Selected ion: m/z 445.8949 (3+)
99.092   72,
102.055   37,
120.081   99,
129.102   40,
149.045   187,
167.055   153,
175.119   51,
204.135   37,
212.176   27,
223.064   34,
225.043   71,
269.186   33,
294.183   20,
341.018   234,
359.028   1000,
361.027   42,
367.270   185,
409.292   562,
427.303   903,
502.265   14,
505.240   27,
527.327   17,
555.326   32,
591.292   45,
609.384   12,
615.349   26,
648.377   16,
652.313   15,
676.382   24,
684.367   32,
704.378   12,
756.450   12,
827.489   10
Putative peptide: ERVVAEFWDGK - 0.90
PTMs: none; Chemical formula: C61H90N16O18; Calculated mass: 1334.6619 Da; Error: +0.7 ppm; Bonds covered: 4 of 10; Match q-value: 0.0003; Protein match: N-acetyltransferase ESCO2 (Esco2, Q8CIB9); Residues: 423-433; Neutral mass: 1334.663 Da; Order not fixed by the main ion series: E1-A5, W8-D9, G10-K11
Interpreted peaks: immonium F (120.08); y(1)-H2O (129.10); y(2) (204.14); a(1) (102.06); b(5) (555.33); b(6) (684.37); y(4) (505.24); y(5) (652.31)

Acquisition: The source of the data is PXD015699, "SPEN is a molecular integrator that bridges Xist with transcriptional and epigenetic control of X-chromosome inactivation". The sample under study is from Mus musculus. Experimental condition: material: nuclear extract; extract: GFP-trap immunoprecipitate. Digestion of the proteins employed trypsin. Fragment spectra were generated by HCD and measured on Q Exactive HF-X.